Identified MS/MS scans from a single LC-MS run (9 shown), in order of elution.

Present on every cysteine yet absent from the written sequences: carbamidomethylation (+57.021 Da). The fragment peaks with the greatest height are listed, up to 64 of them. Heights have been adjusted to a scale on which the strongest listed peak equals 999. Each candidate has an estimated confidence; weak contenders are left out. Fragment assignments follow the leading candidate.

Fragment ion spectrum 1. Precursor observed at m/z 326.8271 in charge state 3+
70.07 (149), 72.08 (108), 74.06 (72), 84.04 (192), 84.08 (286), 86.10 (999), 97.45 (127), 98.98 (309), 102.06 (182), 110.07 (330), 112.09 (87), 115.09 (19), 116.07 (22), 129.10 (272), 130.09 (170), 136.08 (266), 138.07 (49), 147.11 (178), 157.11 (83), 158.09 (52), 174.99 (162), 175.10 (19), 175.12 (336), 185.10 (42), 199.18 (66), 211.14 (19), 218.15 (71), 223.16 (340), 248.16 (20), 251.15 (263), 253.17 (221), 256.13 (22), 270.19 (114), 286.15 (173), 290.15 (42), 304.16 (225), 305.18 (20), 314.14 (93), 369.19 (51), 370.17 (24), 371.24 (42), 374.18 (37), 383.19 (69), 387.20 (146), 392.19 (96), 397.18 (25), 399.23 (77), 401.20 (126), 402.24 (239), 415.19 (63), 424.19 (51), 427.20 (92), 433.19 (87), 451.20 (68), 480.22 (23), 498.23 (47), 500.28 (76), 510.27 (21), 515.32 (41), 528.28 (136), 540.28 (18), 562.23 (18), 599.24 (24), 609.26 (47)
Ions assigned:
84.04  imm(E-H2O)
86.10  imm(L/I)
102.06  imm(E)
112.09  imm(R-NH3)
157.11  y_1-H2O
158.09  y_1-NH3
175.12  y_1
253.17  b_2-NH3
256.13  b_4-NH3²⁺
270.19  b_2
286.15  y_2-H2O
304.16  y_2
371.24  a_3
387.20  y_3-CH4SO
399.23  b_3
401.20  y_6-CH4SO²⁺
424.19  y_6-H2O²⁺
433.19  y_6²⁺
451.20  y_3
500.28  a_4
510.27  b_4-H2O
528.28  b_4
562.23  y_4-H2O
Best match: LREEM[Oxidation]ER - 99%
Mods: oxidation on M5
Cleavages seen: 6 of 6
Order not fixed by the main ion series: none

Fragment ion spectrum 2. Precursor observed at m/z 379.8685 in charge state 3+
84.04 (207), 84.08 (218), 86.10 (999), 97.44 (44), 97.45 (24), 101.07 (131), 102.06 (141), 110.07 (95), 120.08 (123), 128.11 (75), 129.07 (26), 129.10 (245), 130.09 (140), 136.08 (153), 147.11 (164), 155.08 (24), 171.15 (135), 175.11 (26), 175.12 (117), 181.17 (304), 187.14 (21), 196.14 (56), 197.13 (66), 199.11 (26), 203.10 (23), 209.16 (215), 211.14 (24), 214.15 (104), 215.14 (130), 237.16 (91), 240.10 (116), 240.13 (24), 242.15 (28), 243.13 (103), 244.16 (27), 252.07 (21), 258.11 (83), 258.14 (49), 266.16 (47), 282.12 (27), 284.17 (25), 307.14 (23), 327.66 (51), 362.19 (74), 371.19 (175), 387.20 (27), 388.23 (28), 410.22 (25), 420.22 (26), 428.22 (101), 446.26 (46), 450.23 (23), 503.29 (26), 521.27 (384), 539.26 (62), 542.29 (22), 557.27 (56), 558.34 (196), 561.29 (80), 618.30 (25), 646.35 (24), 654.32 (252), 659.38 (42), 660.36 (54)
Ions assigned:
84.04  imm(E-H2O)
84.08  imm(K-NH3)
86.10  imm(L/I)
101.07  imm(Q)
102.06  imm(E)
110.07  imm(H)
129.10  y_1-H2O
130.09  y_1-NH3
147.11  y_1
215.14  a_2
243.13  b_2
266.16  y_2-H2O
282.12  internal GSH
284.17  y_2
327.66  y_6²⁺
371.19  b_3
410.22  y_4-H2O
428.22  y_4
539.26  y_5-H2O
557.27  y_5
654.32  y_6
Best match: LEQIPEGSHK - 99%
Mods: none
Cleavages seen: 7 of 9
Order not fixed by the main ion series: L1-E2, G7-S8

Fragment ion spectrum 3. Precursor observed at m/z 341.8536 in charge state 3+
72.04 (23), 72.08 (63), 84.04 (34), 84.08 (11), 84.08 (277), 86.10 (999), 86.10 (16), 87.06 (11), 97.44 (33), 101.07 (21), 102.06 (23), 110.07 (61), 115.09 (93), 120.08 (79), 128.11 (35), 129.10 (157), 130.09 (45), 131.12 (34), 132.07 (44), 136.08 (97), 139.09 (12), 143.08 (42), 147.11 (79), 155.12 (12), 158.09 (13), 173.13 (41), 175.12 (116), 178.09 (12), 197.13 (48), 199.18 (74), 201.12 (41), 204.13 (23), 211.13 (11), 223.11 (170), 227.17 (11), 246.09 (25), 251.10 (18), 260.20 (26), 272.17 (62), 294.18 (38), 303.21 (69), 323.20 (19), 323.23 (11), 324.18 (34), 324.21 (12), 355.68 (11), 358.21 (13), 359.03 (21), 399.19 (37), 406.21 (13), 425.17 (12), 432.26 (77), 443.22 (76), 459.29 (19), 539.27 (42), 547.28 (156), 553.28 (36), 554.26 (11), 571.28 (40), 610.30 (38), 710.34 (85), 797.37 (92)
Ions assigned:
84.04  imm(E-H2O)
84.08  imm(K-NH3)
86.10  imm(L/I)
102.06  imm(E)
136.08  imm(Y)
158.09  y_1-NH3
173.13  internal LS-CO
175.12  y_1
199.18  a_2
201.12  internal LS
223.11  internal SY-CO
227.17  b_2
251.10  internal SY
303.21  y_2
355.68  y_5²⁺
399.19  y_6²⁺
432.26  y_3
547.28  y_4
710.34  y_5
797.37  y_6
Best match: ILSYDEKR - 99%
Mods: none
Cleavages seen: 6 of 7
Species: Mus musculus
Order not fixed by the main ion series: none

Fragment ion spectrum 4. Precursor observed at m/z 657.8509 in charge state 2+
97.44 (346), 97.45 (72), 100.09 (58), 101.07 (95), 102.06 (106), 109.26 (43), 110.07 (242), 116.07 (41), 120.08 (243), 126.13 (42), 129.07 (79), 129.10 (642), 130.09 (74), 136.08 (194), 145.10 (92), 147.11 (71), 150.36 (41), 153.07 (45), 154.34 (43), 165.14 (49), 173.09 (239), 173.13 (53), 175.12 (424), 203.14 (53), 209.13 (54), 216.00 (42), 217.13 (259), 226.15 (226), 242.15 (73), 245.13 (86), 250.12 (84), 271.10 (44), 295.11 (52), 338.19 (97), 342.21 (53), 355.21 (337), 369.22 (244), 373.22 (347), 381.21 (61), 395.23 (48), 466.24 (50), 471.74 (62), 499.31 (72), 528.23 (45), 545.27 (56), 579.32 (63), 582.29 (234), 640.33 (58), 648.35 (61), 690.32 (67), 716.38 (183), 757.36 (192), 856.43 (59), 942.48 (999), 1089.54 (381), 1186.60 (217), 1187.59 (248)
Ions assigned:
101.07  imm(Q)
102.06  imm(E)
110.07  imm(H)
120.08  imm(F)
136.08  imm(Y)
175.12  y_1
209.13  b_2-NH3
217.13  internal PF-CO
226.15  b_2
245.13  internal PF
355.21  b_3-H2O
373.22  b_3
466.24  y_3
471.74  y_7²⁺
579.32  y_4
582.29  b_5-NH3
716.38  y_5
942.48  y_7
1089.54  y_8
1186.60  y_9
Best match: KPFPEHLYQR - 99%
Mods: none
Cleavages seen: 7 of 9
Species: Mus musculus
Order not fixed by the main ion series: P4-E5, Y8-Q9

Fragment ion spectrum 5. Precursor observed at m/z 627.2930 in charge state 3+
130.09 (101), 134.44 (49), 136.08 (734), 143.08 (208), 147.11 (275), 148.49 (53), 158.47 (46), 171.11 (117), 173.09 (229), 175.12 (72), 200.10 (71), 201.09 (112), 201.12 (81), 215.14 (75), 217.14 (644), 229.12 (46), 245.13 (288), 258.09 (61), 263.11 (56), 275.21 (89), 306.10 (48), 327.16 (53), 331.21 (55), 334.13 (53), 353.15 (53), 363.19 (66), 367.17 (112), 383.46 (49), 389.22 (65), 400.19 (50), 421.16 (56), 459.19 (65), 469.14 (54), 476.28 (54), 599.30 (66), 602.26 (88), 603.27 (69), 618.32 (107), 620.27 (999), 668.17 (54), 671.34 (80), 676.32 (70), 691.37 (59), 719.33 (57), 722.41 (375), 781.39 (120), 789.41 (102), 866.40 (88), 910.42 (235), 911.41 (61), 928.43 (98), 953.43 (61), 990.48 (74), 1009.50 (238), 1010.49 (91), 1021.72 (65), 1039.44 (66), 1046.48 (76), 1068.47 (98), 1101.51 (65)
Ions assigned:
130.09  y_1-NH3
143.08  b_2
147.11  y_1
173.09  y_3-H2O²⁺
363.19  y_3
400.19  b_4
602.26  y_5-H2O
603.27  y_10²⁺
620.27  y_5
719.33  y_6
866.40  y_7
910.42  b_8-NH3
953.43  y_8
1068.47  y_9
Best match: AAQEFKHDSFVPCSEK - 99%
Mods: only the fixed ones
Cleavages seen: 10 of 15
Species: Mus musculus
Order not fixed by the main ion series: Q3-E4, F5-K6, P12-C13, S14-E15

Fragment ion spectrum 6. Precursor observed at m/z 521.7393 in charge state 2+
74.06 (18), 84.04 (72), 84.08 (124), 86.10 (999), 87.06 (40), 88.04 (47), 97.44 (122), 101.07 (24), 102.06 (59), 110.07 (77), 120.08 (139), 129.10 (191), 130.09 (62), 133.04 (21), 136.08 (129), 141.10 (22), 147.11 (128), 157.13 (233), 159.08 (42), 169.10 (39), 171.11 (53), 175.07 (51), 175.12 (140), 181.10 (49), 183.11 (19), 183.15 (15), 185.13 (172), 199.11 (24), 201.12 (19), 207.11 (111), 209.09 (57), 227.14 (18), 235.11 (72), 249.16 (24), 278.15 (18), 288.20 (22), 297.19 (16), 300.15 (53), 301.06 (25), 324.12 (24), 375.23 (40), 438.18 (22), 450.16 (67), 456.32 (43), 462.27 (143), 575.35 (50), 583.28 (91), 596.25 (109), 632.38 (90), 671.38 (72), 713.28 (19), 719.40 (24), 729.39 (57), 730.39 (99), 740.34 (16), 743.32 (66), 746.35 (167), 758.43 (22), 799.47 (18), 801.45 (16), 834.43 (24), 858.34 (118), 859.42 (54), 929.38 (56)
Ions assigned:
74.06  imm(T)
84.08  imm(K-NH3)
86.10  imm(L/I)
88.04  imm(D)
120.08  imm(F)
129.10  y_1-H2O
130.09  y_1-NH3
133.04  imm(C(cam))
147.11  y_1
157.13  a_2
159.08  internal GT
185.13  b_2
278.15  y_2
300.15  b_3
438.18  y_3
596.25  y_5
743.32  y_6
858.34  y_7
929.38  y_8
Best match: LADFGTCMK - 99%
Mods: only the fixed ones
Cleavages seen: 7 of 8
Order not fixed by the main ion series: G5-T6

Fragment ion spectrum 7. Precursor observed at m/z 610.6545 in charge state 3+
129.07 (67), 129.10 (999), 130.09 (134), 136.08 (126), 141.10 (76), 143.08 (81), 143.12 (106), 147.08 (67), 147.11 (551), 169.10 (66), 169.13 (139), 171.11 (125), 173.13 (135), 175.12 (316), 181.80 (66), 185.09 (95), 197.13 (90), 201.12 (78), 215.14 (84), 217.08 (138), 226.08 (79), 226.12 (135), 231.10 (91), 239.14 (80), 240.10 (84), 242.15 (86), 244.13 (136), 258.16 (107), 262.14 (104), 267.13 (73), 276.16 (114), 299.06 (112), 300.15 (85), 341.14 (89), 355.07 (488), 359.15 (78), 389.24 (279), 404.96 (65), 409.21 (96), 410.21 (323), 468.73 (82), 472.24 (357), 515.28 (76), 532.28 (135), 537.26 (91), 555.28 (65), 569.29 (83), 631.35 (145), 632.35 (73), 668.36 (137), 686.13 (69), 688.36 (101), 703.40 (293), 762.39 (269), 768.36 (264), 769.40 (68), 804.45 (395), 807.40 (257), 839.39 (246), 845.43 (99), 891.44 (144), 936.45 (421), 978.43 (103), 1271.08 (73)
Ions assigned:
129.10  y_1-H2O
130.09  y_1-NH3
147.11  y_1
276.16  y_2
341.14  b_3-H2O
359.15  b_3
389.24  y_3
472.24  b_4
555.28  b_10-H2O²⁺
569.29  b_5
668.36  b_6
703.40  y_6
804.45  y_7
Best match: DDKIPVTEQTSQVIEK - 98%
Mods: none
Cleavages seen: 9 of 15
Species: Mus musculus
Order not fixed by the main ion series: D1-K3, T7-Q9, S11-V13

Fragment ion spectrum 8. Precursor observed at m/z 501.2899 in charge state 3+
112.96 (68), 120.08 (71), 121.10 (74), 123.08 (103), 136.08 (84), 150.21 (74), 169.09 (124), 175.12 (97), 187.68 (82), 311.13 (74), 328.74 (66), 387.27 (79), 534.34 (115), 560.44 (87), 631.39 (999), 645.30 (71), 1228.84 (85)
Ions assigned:
120.08  imm(F)
175.12  y_1
387.27  y_3
534.34  y_4
631.39  y_5
645.30  b_5
Best match: KEVCQLLPFLVR - 90%
Mods: only the fixed ones
Cleavages seen: 5 of 11
Species: Mus musculus
Order not fixed by the main ion series: K1-Q5, L10-V11

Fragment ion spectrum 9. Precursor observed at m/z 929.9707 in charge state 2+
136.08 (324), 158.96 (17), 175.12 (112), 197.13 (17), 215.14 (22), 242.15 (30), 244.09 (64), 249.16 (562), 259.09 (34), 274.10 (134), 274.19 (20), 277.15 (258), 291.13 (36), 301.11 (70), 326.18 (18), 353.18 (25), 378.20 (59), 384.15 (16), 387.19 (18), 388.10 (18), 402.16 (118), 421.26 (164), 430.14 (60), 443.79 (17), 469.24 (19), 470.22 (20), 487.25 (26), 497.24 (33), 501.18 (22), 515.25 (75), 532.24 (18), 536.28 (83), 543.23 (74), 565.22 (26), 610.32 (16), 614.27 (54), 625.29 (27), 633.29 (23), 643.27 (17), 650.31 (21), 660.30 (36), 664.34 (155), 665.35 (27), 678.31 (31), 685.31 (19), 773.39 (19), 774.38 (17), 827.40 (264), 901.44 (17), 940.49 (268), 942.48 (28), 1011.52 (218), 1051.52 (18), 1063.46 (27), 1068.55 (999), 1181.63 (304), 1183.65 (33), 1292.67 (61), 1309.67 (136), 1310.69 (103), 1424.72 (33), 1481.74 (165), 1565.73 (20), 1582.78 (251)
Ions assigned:
136.08  imm(Y)
175.12  y_1
197.13  internal IT-H2O
215.14  internal IT
242.15  internal QL
244.09  internal DQ
249.16  a_2
274.10  internal TGD
274.19  y_2
277.15  b_2
378.20  b_3
387.19  internal ITGD
402.16  internal TGDQ
421.26  y_3
532.24  b_5-H2O
536.28  y_4
650.31  a_6
660.30  b_6-H2O
664.34  y_5
678.31  b_6
827.40  y_6
901.44  b_9-H2O
940.49  y_7
1011.52  y_8
1051.52  y_9-NH3
1068.55  y_9
1181.63  y_10
1292.67  y_11-NH3
1424.72  y_12
1481.74  y_13
1582.78  y_14
Best match: YITGDQLGALYQDFVR - 99%
Mods: none
Cleavages seen: 13 of 15
Species: Mus musculus
Order not fixed by the main ion series: Y1-I2, D5-Q6

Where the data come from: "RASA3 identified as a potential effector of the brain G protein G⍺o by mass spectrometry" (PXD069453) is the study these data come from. Sample origin: Mus musculus. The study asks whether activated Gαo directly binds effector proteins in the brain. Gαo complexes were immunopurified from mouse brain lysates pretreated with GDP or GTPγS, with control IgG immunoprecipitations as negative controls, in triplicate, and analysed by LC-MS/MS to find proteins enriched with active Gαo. Sample conditions: material: whole brain lysate immunoprecipitate; treatment: anti-Gαo IP, GTPγS; dose: 100 µM nucleotide; extract: gel plug in-gel tryptic digest. Proteolysis: trypsin. Setup: Q Exactive Plus, HCD.